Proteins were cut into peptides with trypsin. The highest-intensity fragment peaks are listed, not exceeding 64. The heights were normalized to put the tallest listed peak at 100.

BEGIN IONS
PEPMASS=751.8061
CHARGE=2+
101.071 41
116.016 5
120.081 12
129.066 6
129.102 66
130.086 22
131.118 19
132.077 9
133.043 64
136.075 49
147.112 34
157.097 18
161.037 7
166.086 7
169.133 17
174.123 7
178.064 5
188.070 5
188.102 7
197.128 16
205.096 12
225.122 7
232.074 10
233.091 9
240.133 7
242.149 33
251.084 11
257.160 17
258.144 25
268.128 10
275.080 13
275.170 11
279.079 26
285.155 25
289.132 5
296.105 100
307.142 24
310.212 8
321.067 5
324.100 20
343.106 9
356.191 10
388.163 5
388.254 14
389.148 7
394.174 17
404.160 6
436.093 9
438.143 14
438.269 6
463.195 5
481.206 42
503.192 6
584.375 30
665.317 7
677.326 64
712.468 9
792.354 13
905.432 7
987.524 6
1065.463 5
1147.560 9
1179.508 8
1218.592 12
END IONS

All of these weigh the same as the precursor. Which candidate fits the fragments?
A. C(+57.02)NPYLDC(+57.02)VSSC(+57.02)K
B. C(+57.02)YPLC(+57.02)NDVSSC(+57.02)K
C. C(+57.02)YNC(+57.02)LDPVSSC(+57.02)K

It is C, C(+57.02)YNC(+57.02)LDPVSSC(+57.02)K.

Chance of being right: 0.99
Annotated peaks: 147.112 y_1; 307.142 y_2; 394.174 y_3; 481.206 y_4; 677.326 y_6; 792.354 y_7; 905.432 y_8; 1065.463 y_9; 1179.508 y_10; 324.100 b_2; 438.143 b_3; 129.102 y_1-H2O; 130.086 y_1-NH3; 289.132 y_2-H2O; 463.195 y_4-H2O; 388.163 y_7-NH3++; 133.043 a_1; 296.105 a_2; 169.133 internal PV-CO; 197.128 internal PV; 275.080 internal NC(+57.02); 389.148 internal C(+57.02)LD; 503.192 internal NC(+57.02)LD; 136.075 immonium Y